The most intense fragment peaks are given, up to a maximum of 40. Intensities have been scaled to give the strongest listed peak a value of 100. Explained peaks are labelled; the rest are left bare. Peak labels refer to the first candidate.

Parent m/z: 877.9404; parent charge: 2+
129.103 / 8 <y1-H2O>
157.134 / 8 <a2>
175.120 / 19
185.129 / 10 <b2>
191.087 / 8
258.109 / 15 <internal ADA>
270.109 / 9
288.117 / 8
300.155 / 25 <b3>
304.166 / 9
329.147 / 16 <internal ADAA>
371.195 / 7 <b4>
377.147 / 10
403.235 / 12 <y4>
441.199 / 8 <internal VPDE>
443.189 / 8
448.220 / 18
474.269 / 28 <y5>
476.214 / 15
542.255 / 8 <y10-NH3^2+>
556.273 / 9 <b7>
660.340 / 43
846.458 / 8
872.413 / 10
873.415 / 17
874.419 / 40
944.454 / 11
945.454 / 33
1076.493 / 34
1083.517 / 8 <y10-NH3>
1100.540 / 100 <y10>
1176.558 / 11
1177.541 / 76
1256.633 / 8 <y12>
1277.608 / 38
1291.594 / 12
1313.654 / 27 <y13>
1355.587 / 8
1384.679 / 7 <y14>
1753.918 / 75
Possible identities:
1) IADAAGGVPDEVWANAAK, probability 99%
Modified residues: none | Elemental formula: C77H119N21O26 | Calculated mass: 1753.8635 Da | Error: +1.6 ppm | Cleavages seen: 9 of 17 | Measured neutral mass: 1753.866 Da

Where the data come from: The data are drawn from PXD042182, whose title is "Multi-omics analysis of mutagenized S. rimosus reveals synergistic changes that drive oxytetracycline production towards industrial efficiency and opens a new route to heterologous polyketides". This sample is of Streptomyces rimosus subsp. rimosus origin. Sample details: material: cells. The enzyme used for digestion was trypsin. The instrument was Q Exactive HF. Charge deconvolution was applied to those fragments whose charge was readable.